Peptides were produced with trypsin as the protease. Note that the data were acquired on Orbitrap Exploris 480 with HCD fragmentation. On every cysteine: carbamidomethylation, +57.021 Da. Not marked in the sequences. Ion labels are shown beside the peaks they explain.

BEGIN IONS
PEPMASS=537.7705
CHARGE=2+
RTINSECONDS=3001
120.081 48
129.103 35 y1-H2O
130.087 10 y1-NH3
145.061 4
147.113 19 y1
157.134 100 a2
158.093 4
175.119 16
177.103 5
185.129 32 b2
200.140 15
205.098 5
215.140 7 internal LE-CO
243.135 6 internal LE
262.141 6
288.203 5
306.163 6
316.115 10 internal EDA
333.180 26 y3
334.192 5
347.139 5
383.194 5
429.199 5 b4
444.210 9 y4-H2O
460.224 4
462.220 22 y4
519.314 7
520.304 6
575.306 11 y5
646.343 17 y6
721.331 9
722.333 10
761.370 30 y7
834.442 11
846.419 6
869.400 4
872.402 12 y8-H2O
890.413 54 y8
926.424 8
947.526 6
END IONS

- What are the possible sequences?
  ALEDAIEGEK
Estimated confidence: 0.99